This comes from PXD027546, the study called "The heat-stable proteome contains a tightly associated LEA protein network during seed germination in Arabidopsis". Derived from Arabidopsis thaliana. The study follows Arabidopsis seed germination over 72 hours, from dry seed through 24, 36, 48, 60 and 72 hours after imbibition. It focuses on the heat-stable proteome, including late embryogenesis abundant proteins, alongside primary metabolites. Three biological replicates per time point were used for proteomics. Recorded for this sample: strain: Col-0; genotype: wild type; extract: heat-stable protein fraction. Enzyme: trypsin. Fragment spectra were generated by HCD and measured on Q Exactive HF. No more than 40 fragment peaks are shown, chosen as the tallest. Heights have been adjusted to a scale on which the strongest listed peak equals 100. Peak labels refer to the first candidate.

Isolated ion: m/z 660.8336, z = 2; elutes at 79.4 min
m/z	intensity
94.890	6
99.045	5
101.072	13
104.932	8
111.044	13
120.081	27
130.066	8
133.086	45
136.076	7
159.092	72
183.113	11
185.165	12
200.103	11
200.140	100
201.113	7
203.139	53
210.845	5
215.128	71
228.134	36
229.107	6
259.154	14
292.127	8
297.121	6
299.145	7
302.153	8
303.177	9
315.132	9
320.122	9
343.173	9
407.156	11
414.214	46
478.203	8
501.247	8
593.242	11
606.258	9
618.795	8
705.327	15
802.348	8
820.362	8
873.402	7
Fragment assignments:
  203.14 y2 +IA
  228.13 b2 +NL
  414.21 b3 +W
  501.25 b4 +S
  820.36 b7 +GFD
  802.35 b7-H2O
  200.14 a2
  200.10 internal AQ
  292.13 internal SGF
  315.13 internal DAQ
  320.12 internal GFD
  407.16 internal SGFD
  101.07 Imm-Q
  120.08 Imm-F
  159.09 Imm-W
Top candidate: NLWSGFDAQVIA, probability 99%
Mods: none; Elemental formula: C61H89N15O18; Precursor mass error: +1.2 ppm; Share of listed intensity explained: 57%; Backbone bonds with an ion: 5 of 11; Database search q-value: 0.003; Specificity: one end was not made by the enzyme; Order not shown by the fragments: N1-L2, G5-D7, A8-V10, I11-A12